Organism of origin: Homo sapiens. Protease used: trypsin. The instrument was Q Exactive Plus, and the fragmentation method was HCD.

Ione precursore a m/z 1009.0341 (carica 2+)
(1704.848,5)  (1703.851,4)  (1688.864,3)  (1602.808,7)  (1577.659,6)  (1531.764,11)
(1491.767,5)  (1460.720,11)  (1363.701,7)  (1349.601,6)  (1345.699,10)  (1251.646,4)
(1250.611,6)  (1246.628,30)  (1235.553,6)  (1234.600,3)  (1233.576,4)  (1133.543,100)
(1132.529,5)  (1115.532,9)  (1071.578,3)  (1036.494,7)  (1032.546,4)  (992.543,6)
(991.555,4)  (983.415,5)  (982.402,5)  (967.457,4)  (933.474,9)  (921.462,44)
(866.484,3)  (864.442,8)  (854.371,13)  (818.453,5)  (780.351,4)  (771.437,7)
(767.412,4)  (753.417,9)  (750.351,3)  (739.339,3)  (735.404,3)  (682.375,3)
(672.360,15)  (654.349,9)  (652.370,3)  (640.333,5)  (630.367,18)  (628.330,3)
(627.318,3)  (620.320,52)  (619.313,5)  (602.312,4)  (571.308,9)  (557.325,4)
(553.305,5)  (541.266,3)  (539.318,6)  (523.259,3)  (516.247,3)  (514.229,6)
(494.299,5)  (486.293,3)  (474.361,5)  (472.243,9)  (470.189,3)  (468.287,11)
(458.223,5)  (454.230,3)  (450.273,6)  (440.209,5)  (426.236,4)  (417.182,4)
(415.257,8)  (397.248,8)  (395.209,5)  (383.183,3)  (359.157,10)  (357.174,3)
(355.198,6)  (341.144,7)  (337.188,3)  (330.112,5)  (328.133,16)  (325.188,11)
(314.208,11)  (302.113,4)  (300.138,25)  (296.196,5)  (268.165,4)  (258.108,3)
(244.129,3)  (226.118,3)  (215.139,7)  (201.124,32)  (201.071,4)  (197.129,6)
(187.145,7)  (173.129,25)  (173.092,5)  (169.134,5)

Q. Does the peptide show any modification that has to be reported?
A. Yes, the following: a SILAC label on K19.

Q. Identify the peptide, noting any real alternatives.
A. TVLTAADVLPDGPFPQDEK[+4.0251] 90%

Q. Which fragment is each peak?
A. 1133.543 -> y10, 620.320 -> y5, 921.462 -> y8, 201.124 -> b2, 1246.628 -> y11, 173.129 -> a2, 672.360 -> b7, 1460.720 -> y13, 1531.764 -> y14, 314.208 -> b3, 468.287 -> b5-H2O, 359.157 -> int(TAAD), 1345.699 -> y12, 753.417 -> b8-H2O, 654.349 -> b7-H2O, 1115.532 -> y10-H2O, 397.248 -> b4-H2O, 415.257 -> b4, 864.442 -> y7, 215.139 -> int(LT), 1036.494 -> y9, 187.145 -> int(LT-CO), 341.144 -> int(PQD), 1602.808 -> y15, 771.437 -> b8, 197.129 -> int(LT-H2O), 539.318 -> b6-H2O, 514.229 -> int(PDGPF), 395.209 -> y3, 1704.848 -> y16 13C, 173.092 -> int(TA), 296.196 -> b3-H2O, 1703.851 -> y16, 602.312 -> y5-H2O, 557.325 -> b6, 226.118 -> int(PQ), 244.129 -> int(TAA), 470.189 -> int(PQDE), 258.108 -> int(AAD), 486.293 -> b5

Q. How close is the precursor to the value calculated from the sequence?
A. Error +9.1 ppm vs. calculated m/z 1009.0249.